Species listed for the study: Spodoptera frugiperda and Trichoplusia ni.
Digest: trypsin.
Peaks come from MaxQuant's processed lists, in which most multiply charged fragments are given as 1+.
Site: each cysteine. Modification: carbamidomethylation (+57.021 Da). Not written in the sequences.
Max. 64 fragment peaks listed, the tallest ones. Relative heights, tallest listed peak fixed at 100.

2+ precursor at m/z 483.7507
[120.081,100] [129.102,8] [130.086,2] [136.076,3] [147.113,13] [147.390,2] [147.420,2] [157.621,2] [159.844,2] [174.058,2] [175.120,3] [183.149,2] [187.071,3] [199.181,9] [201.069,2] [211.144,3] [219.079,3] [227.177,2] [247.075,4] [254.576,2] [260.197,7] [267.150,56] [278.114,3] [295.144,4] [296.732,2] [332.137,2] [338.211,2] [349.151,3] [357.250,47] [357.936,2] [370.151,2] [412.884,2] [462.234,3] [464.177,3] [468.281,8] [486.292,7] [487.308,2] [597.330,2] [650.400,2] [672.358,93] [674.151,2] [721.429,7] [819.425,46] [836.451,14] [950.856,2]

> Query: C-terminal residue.
K = lysine.

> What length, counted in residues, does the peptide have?
8 residues long.

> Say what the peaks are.
120.08 (F immonium) | 672.36 (y6) | 267.15 (a2) | 357.25 (y3) | 819.43 (y7) | 147.11 (y1) | 129.10 (y1-H2O) | 468.28 (y4-H2O) | 486.29 (y4) | 260.20 (y2) | 295.14 (b2) | 187.07 (GE internal) | 211.14 (PL internal) | 597.33 (y5-H2O) | 130.09 (y1-NH3) | 183.15 (PL-CO internal)

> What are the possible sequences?
FFGEEPLK [0.99]

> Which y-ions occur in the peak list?
y1, y2, y3, y4, y6 and y7.

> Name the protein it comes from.
tRNA(His) guanylyltransferase (LOC113493474, A0A7E5VG56, Trichoplusia ni), residues 134 to 141.

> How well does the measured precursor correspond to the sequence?
The deviation from the calculated m/z of 483.7502 is +1.0 ppm.

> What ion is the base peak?
For m/z 120.081, the assignment is F immonium: the immonium ion of phenylalanine.